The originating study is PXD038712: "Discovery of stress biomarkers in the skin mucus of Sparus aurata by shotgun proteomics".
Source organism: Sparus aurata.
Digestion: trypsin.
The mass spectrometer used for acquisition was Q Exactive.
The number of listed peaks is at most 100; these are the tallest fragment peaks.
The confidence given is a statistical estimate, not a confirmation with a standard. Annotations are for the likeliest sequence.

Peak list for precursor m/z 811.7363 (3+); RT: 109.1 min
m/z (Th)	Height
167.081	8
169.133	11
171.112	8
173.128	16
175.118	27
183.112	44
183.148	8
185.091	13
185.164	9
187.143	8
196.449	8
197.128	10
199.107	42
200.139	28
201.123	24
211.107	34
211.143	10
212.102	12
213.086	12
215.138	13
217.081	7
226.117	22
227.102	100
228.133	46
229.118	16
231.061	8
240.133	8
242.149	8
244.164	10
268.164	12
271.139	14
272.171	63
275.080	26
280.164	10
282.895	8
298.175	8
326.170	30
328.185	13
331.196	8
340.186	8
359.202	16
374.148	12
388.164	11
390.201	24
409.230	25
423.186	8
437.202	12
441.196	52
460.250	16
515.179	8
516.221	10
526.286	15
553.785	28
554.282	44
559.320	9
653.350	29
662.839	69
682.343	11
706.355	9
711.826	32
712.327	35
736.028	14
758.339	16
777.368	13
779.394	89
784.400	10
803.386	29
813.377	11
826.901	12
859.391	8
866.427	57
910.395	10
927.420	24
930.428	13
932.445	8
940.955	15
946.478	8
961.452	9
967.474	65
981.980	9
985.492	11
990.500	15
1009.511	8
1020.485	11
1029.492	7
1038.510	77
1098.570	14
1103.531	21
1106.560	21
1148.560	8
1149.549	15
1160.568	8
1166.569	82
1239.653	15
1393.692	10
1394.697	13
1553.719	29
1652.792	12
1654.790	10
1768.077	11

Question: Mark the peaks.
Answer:
m/z 175.118: y1 +R
m/z 272.171: y2 +P
m/z 409.230: y3 +H
m/z 682.343: y5 +C[Carbamidomethyl]L
m/z 779.394: y6 +P
m/z 390.201: y6++
m/z 866.427: y7 +S
m/z 967.474: y8 +T
m/z 1038.510: y9 +A
m/z 1166.569: y10 +Q
m/z 1393.692: y12 +NI
m/z 1553.719: y13 +C[Carbamidomethyl]
m/z 777.368: y13++
m/z 1652.792: y14 +V
m/z 826.901: y14++
m/z 940.955: y16++ +DI
m/z 1103.531: y19++ +PEV
m/z 736.028: y19+++
m/z 1160.568: y20++ +N
m/z 228.133: b2 +LN
m/z 1654.790: b15
m/z 1148.560: y10-H2O
m/z 1149.549: y10-NH3
m/z 932.445: y16-NH3++
m/z 981.980: y17-NH3++
m/z 211.107: b2-NH3
m/z 437.202: b4-NH3
m/z 200.139: a2
m/z 167.081: int. SP-H2O
m/z 185.091: int. SP
m/z 199.107: int. PE-CO
m/z 201.123: int. EV-CO
m/z 212.102: int. NP
m/z 227.102: int. PE
m/z 229.118: int. EV
m/z 242.149: int. IQ
m/z 275.080: int. C[Carbamidomethyl]N
m/z 326.170: int. PEV
m/z 328.185: int. VDI
m/z 374.148: int. VC[Carbamidomethyl]N
m/z 388.164: int. C[Carbamidomethyl]NI
m/z 441.196: int. PEVD
m/z 516.221: int. C[Carbamidomethyl]NIQ
m/z 554.282: int. PEVDI
m/z 653.350: int. PEVDIV
m/z 1394.697: y12 isotope

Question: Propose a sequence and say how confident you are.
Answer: LNPEVDIVC[Carbamidomethyl]NIQATSPC[Carbamidomethyl]LHPR
Estimated confidence: very high
Alternatives: none